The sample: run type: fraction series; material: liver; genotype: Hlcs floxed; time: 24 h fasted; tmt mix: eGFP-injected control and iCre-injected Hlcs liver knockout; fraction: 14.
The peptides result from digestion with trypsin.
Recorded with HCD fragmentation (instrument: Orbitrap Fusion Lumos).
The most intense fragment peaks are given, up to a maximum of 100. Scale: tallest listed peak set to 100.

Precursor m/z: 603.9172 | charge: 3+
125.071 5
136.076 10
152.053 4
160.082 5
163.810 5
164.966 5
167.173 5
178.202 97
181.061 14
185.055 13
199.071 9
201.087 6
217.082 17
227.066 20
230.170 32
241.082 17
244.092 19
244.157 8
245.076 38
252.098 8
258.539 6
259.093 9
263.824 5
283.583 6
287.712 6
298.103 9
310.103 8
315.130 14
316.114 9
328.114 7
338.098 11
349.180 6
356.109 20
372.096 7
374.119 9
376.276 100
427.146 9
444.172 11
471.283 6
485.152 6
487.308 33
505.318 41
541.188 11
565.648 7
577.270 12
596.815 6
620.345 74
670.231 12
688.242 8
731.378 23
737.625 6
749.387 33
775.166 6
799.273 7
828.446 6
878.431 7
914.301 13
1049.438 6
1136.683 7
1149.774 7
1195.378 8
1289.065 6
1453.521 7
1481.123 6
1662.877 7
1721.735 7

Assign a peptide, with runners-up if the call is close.
QDAEDEEDEEDEK[TMT6plex], 99%

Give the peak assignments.
internal AE 201.087, internal ED-CO 217.082, b2-NH3 227.066, tag ion 230.170, internal EE-H2O 241.082, b2 244.092, y2-H2O++ 244.157, internal ED 245.076, internal EE 259.093, b3-NH3 298.103, b3 315.130, internal DAE 316.114, internal EDE-H2O 356.109, internal EDE 374.119, y1 376.276, b4-NH3 427.146, b4 444.172, y2-H2O 487.308, y2 505.318, b5-H2O 541.188, y3 620.345, b6-H2O 670.231, b6 688.242, y4-H2O 731.378, y4 749.387, b7-H2O 799.273, y5 878.431, b8-H2O 914.301

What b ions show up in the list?
b2, b3, b4 and b6.

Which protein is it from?
Nuclear migration protein nudC (Nudc, O35685), residues 143 to 155.

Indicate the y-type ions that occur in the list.
y1, y2, y3, y4 and y5.

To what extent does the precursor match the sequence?
Compared with the calculated m/z (603.9164), the error amounts to +1.3 ppm.